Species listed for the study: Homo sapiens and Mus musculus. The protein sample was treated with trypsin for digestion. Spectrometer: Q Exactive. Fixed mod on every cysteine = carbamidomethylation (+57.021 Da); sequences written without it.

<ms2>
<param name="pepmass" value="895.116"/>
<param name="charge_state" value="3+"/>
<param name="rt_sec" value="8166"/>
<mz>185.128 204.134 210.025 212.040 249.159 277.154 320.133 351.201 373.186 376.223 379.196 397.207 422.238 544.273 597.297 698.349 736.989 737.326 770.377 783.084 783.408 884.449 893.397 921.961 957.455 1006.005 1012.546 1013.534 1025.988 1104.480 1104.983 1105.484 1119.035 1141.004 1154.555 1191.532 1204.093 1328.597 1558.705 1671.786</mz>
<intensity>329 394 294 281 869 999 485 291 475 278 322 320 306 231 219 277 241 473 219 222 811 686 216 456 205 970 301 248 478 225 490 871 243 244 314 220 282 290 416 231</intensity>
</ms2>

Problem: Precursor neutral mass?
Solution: The m/z less the proton mass (1.00728), all multiplied by 3, is 2682.326 Da.

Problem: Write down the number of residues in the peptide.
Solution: Length: 24 residues.

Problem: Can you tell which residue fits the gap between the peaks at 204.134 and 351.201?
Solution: The difference is 147.067, which corresponds to phenylalanine (F), residue mass 147.068.

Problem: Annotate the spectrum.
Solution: y2 +GK at 204.13 | y3 +F at 351.20 | y4 +A at 422.24 | y6 +FE at 698.35 | y8 +SV at 884.45 | y9 +K at 1012.55 | y17^2 at 957.46 | y18^2 +H at 1025.99 | y20^2 +SV at 1119.04 | y21^2 +A at 1154.56 | y22^2 +V at 1204.09 | b2 +IY at 277.15 | b3 +V at 376.22 | b14 at 1558.71 | b15 +I at 1671.79 | a2 at 249.16

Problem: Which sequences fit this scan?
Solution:
- IYVASVHQDLSDDDIKSVFEAFGK (confidence 99%)

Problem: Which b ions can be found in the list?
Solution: b2, b3, b14 and b15.

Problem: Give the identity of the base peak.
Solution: The peak at m/z 277.154 is b2: the first 2 residues (IY), charge 1+.

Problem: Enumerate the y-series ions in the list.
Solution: y2, y3, y4, y6, y8, y9, y17, y18, y20, y21 and y22.

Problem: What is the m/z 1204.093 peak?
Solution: m/z 1204.093 corresponds to y22^2, i.e. the last 22 residues (VASVHQDLSDDDIKSVFEAFGK), charge 2+.